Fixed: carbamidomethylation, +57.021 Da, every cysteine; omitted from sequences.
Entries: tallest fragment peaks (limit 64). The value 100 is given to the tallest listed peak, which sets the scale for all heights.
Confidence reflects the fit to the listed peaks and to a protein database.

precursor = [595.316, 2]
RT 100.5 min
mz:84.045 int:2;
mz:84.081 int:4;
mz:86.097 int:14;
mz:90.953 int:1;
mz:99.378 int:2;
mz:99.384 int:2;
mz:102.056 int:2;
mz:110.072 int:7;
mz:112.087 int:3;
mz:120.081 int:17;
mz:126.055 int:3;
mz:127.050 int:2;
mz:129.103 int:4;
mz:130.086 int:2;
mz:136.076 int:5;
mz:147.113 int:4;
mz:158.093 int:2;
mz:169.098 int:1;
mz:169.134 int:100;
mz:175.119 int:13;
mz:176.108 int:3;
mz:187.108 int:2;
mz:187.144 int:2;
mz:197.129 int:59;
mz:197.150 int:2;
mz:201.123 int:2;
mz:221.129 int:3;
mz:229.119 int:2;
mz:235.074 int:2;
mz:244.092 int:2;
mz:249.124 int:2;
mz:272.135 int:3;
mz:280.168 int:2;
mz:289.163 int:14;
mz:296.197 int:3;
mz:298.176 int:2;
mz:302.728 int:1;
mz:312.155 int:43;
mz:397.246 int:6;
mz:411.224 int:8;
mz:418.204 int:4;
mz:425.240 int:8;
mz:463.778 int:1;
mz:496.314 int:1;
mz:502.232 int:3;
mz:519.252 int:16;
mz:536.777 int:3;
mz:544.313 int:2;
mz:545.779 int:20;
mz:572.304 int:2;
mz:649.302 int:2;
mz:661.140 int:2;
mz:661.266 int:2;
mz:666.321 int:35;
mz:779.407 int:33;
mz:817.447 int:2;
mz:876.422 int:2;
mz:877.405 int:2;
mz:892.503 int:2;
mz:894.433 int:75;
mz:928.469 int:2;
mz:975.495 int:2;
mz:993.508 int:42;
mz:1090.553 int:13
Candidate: VPVDLFTENR - 99%
Mods: none
Calculated mass: 1188.6139 Da
Matched intensity: 87%
Cleavages seen: 9 of 9
Organism: Caenorhabditis elegans
Observed mass: 1188.617 Da
Annotation: immonium E-H2O = 84.05, immonium L/I = 86.10, immonium E = 102.06, immonium R-NH3 = 112.09, immonium F = 120.08, y1-NH3 = 158.09, a2 = 169.13, y1 = 175.12, b2 = 197.13, internal-DL-CO = 201.12, internal-FT-CO = 221.13, internal-DL = 229.12, internal-EN = 244.09, internal-FT = 249.12, y2-NH3 = 272.14, y2 = 289.16, b3 = 296.20, internal-PVD = 312.16, b4 = 411.22, y3 = 418.20, internal-PVDL = 425.24, y4 = 519.25, y9-H2O^2 = 536.78, y9^2 = 545.78, internal-PVDLF = 572.30, y5 = 666.32, y6 = 779.41, y7-H2O = 876.42, y7-NH3 = 877.41, y7 = 894.43, y8-H2O = 975.50, y8 = 993.51, y9 = 1090.55

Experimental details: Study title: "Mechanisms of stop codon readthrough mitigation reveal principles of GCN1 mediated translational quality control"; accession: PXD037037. The study covers Caenorhabditis elegans and Homo sapiens. The peptides come from proteins digested with trypsin. Fragmentation was carried out by HCD, with Q Exactive HF as the instrument.